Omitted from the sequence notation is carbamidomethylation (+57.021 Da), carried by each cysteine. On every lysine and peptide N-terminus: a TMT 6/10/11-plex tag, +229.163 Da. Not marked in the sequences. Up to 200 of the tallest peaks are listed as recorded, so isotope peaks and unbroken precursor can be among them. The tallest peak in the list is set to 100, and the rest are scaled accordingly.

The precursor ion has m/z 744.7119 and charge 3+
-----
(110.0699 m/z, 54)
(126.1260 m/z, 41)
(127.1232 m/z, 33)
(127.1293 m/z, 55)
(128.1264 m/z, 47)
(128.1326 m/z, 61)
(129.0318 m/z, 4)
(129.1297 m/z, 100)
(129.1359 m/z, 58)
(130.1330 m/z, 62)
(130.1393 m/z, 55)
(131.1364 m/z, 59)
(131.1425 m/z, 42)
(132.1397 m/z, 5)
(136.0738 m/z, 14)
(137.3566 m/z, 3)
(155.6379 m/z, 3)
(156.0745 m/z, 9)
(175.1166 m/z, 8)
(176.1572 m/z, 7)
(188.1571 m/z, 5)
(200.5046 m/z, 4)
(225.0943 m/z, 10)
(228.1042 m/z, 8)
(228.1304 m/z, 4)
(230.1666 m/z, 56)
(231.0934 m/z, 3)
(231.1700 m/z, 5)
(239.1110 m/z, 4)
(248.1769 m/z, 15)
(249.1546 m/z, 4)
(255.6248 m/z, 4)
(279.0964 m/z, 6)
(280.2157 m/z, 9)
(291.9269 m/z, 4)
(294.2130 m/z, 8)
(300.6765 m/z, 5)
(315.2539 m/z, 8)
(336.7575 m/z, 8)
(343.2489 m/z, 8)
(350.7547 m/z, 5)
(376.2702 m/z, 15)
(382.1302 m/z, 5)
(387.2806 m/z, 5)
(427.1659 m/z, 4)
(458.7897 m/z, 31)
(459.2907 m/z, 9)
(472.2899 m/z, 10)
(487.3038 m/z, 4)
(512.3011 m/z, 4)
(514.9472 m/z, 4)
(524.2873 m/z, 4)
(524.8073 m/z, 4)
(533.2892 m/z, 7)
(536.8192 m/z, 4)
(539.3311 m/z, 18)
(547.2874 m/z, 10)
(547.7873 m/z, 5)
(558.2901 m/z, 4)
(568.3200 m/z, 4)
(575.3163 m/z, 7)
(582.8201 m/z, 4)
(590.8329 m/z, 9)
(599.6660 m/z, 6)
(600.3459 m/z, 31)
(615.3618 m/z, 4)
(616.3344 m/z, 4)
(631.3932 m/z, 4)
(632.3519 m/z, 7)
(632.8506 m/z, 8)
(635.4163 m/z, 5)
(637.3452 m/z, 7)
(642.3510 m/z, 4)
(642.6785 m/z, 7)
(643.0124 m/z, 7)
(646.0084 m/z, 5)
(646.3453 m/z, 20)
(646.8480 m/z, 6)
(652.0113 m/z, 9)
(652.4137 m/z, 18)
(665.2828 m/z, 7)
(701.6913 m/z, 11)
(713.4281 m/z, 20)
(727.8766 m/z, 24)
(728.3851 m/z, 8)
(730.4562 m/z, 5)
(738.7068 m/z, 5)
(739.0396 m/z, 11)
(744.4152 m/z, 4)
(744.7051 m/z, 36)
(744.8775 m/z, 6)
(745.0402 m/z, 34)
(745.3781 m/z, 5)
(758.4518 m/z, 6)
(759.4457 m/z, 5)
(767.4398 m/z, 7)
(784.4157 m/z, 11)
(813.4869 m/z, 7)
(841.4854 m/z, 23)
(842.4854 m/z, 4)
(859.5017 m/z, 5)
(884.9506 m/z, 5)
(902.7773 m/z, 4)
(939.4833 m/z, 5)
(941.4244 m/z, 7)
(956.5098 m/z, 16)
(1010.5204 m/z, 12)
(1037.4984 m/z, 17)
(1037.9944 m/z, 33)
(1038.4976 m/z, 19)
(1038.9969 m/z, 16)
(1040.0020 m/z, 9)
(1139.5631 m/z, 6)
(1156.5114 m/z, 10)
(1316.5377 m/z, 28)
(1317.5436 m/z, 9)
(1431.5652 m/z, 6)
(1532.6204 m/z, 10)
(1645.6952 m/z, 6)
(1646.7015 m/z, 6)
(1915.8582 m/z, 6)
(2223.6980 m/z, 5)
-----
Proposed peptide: KITDCSQYLRTEME [99%]
Modifications: only the fixed ones
Molecular formula: C89[13C]8H160N22[15N]2O31S2
Theoretical neutral mass: 2231.1332 Da
Explained intensity: 59%
Cleavages seen: 9 of 13
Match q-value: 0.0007
Observed mass: 2231.114 Da
Residues whose order the peaks leave open: S6-Q7, R10-E12, M13-E14
Identified fragments: 126.1260: tag reporter, 127.1232: tag reporter, 127.1293: tag reporter, 128.1264: tag reporter, 128.1326: tag reporter, 129.1297: tag reporter, 129.1359: tag reporter, 130.1330: tag reporter, 130.1393: tag reporter, 131.1364: tag reporter, 131.1425: tag reporter, 132.1397: tag reporter 13C, 136.0738: imm Y, 230.1666: whole tag, 231.1700: whole tag 13C, 279.0964: y2, 294.2130: b1++, 350.7547: b2++, 458.7897: b4++, 459.2907: b4++ 13C, 637.3452: b7-H2O++, 646.3453: b7++, 646.8480: b7++ 13C, 665.2828: y5, 727.8766: b8++, 738.7068: precursor-H2O+++, 739.0396: precursor-H2O+++ 13C, 744.7051: precursor+++, 745.0402: precursor+++ 13C, 745.3781: precursor+++ 13C2, 784.4157: b9++, 941.4244: y7, 1156.5114: y9, 1316.5377: y10, 1317.5436: y10 13C, 1431.5652: y11, 1532.6204: y12, 1645.6952: y13, 1646.7015: y13 13C

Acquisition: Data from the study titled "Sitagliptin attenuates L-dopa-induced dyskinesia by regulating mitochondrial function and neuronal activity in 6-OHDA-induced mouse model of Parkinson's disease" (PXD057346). Biological source: Mus musculus. Sample details: run type: fraction series; material: striatum; mixed conditions: vehicle + L-dopa and sitagliptin + L-dopa; fraction: fraction 01. Digestion was done with trypsin. Acquisition details: instrument Orbitrap Exploris 240, fragmentation HCD.